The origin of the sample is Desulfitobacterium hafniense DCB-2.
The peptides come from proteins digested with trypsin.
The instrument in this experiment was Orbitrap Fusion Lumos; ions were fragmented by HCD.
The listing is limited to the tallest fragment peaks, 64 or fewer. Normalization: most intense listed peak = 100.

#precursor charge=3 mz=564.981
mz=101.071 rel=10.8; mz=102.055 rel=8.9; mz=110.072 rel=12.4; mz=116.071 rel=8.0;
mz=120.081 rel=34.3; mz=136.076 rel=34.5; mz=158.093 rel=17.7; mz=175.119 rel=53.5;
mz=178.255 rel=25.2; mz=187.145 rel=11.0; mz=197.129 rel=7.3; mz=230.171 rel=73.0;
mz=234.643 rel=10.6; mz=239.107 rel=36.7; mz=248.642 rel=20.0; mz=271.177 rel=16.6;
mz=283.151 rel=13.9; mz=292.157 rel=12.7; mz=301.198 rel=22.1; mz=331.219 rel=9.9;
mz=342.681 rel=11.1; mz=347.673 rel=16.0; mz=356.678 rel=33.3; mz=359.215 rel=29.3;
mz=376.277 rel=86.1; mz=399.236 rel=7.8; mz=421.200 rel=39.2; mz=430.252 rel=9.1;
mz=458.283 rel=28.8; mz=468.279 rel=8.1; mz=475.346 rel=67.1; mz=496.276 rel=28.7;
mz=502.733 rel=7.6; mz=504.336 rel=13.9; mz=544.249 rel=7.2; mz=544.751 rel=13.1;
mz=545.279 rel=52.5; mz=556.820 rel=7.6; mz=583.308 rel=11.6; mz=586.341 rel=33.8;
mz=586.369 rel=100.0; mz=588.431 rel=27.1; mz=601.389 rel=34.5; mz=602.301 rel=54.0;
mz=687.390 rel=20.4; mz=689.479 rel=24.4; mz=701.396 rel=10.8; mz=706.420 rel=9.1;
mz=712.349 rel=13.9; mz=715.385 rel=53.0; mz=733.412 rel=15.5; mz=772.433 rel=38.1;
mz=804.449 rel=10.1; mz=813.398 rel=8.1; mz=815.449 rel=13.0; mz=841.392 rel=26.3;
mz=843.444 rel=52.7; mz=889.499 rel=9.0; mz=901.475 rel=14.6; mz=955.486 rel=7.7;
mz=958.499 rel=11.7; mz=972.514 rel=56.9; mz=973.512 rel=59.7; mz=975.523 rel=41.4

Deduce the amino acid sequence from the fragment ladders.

A precursor at m/z 564.981 with charge 3+ means a neutral mass of 1691.921 Da.

y ladder (C-terminus first), start = water + proton (19.018):
y1 376.277: +357.259 = K(+229.16)
y2 475.346: +99.069 = V
y3 588.431: +113.085 = L/I
y4 689.479: +101.048 = T
End of the y ladder to MH+: 1003.45 = an unread stretch

b ions: N-terminus first, starting mass one proton (1.007):
b1 359.215: +358.208 = E with the terminal +229.16
b2 496.276: +137.061 = H
b3 583.308: +87.032 = S
b4 712.349: +129.041 = E
b5 841.392: +129.043 = E

Across the two ladders, b 841.392 to the complement of y 689.479: 163.06 = Y

The spectrum matches (+229.16)-EHSEEYTLVK(+229.16), whose calculated mass is 1691.914 Da. Caveat: nothing in these steps tells L from I.

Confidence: confident
Annotation: y1 = 376.277 | y2 = 475.346 | y3 = 588.431 | y4 = 689.479 | b1 = 359.215 | b2 = 496.276 | b2 2+ = 248.642 | b3 = 583.308 | b3 2+ = 292.157 | b4 = 712.349 | b4 2+ = 356.678 | b5 = 841.392 | b5 2+ = 421.200 | b6 2+ = 502.733 | b3-H2O 2+ = 283.151 | b4-H2O 2+ = 347.673 | b7-H2O 2+ = 544.249 | a1 = 331.219 | a2 = 468.279 | a5 = 813.398 | imm(E) = 102.055 | imm(H) = 110.072 | imm(Y) = 136.076 | intact tag = 230.171
Likely co-fragmented peptide: (+229.16)-EADGLQLR/2 at m/z 565.82, with y1 = 175.119 | b2 = 430.252 | b3 = 545.279 | y5 = 586.369 | b4 = 602.301 | y6 = 701.396 | b5 = 715.385 | y7 = 772.433 | b6 = 843.444